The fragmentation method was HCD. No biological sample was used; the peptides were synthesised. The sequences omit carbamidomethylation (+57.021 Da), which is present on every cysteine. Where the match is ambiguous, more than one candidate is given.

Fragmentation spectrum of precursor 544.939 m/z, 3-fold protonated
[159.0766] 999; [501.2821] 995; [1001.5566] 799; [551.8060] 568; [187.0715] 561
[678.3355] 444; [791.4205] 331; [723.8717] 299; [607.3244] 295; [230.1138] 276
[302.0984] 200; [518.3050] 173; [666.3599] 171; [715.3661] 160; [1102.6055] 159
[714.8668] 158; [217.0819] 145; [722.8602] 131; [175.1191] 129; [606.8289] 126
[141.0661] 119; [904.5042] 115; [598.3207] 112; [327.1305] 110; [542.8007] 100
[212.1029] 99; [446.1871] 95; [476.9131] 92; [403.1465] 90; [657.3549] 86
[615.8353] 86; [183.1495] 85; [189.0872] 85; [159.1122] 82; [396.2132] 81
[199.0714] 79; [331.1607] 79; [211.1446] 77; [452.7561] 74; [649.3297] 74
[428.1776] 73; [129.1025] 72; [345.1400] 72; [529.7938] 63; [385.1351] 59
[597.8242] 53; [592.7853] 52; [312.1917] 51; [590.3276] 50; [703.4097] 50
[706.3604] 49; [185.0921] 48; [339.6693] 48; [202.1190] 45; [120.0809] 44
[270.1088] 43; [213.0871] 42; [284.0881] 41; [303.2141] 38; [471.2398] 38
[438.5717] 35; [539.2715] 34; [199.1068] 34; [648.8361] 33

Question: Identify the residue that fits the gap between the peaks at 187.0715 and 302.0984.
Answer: The gap comes to 115.0269. The residue that fits is aspartate (D), residue mass 115.0269.

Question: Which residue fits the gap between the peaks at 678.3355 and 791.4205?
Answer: The gap amounts to 113.0850; the matching residue is leucine or isoleucine (L/I) at residue mass 113.0841.

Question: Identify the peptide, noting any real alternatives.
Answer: {"DADTQTPLLCSQKR": "99%"}

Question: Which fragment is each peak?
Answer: {"a2": 159.0766, "y1": 175.1191, "internal-PL-CO": 183.1495, "b2": 187.0715, "internal-DT-CO": 189.0872, "internal-DT-H2O": 199.0714, "internal-TP": 199.1068, "internal-TQ-CO": 202.1190, "internal-PL": 211.1446, "internal-TQ-H2O": 212.1029, "internal-DT": 217.0819, "internal-TQ": 230.1138, "b3-H2O": 284.0881, "b3": 302.0984, "y2": 303.2141, "internal-TPL": 312.1917, "internal-DTQ-H2O": 327.1305, "y5-NH3 2+": 331.1607, "y5 2+": 339.6693, "internal-DTQ": 345.1400, "b4-H2O": 385.1351, "y6 2+": 396.2132, "b4": 403.1465, "internal-DTQT": 446.1871, "y7 2+": 452.7561, "y8 2+": 501.2821, "y4": 518.3050, "y9-H2O 2+": 542.8007, "y9 2+": 551.8060, "y10-H2O 2+": 606.8289, "y10-NH3 2+": 607.3244, "y10 2+": 615.8353, "y11-H2O 2+": 657.3549, "y11 2+": 666.3599, "y5": 678.3355, "y12-H2O 2+": 714.8668, "y12-NH3 2+": 715.3661, "y12 2+": 723.8717, "y6": 791.4205, "y7": 904.5042, "y8": 1001.5566, "y9": 1102.6055}

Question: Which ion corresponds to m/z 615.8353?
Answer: That's y10 2+ at m/z 615.8353, in other words the last 10 residues (QTPLLCSQKR), charge 2+.

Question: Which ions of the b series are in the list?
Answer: b2, b3 and b4.